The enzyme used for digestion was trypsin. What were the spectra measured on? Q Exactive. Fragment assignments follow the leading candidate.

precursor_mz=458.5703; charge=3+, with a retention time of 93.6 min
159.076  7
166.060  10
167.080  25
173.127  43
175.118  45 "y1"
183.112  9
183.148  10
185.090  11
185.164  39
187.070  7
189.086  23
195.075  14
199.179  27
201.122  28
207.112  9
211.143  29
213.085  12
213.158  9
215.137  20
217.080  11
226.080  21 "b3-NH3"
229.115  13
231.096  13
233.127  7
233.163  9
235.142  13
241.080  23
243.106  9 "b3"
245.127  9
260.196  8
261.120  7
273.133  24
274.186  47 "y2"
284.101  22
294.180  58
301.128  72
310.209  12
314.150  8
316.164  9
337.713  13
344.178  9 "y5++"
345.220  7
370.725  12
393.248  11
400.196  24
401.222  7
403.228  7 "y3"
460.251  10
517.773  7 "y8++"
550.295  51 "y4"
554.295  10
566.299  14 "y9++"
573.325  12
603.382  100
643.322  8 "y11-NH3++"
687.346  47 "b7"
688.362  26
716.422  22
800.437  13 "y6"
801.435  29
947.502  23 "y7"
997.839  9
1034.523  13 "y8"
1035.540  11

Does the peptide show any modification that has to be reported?
No reportable modification.

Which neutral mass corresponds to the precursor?
1372.689 Da [(m/z − 1.00728) × 3].

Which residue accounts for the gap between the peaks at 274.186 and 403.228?
With a residue mass of 129.043, glutamate (E) matches the gap of 129.042.

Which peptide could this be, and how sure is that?
AGNPSFLHFEVR
Conf.: 99%
Lower-ranked matches: none close

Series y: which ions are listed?
y1, y2, y3, y4, y5, y6, y7, y8 and y9.